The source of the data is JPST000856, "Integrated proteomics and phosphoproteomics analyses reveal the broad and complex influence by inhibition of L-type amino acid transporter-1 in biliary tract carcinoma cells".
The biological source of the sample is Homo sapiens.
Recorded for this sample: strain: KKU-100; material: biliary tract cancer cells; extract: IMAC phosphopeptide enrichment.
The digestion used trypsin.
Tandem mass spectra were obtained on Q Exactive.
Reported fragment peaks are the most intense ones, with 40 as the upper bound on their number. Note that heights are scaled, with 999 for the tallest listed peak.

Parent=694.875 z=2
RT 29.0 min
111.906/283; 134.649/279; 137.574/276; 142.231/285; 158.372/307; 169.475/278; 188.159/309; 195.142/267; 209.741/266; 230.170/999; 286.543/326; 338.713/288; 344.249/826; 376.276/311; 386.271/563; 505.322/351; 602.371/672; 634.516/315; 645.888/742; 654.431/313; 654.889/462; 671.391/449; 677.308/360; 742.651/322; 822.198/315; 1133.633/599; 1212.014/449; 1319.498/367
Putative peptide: [+229.1629]-RPHS[+79.9663]PEK[+229.1629]
Probability correct: 0.99
Alternatives: none close
PTMs: a TMT 6/10/11-plex tag on the N-terminus, phosphorylation on S4 and a TMT 6/10/11-plex tag on K7
Matched intensity: 35%
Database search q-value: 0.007
Protein: Nuclear cap-binding protein subunit 3 (NCBP3, Q53F19)
Location: 497-503
Neutral mass: 1387.735 Da
Order taken from the database: P2-S4
Marked peaks:
111.906/283 <none>; 134.649/279 <none>; 137.574/276 <none>; 142.231/285 <none>; 158.372/307 <none>; 169.475/278 <none>; 188.159/309 <none>; 195.142/267 <none>; 209.741/266 <none>; 230.170/999 <intact tag>; 286.543/326 <none>; 338.713/288 <none>; 344.249/826 <none>; 376.276/311 <y1>; 386.271/563 <b1>; 505.322/351 <y2>; 602.371/672 <y3>; 634.516/315 <none>; 645.888/742 <p-H3PO4^2+>; 654.431/313 <none>; 654.889/462 <none>; 671.391/449 <y4-H3PO4>; 677.308/360 <none>; 742.651/322 <none>; 822.198/315 <none>; 1133.633/599 <none>; 1212.014/449 <none>; 1319.498/367 <none>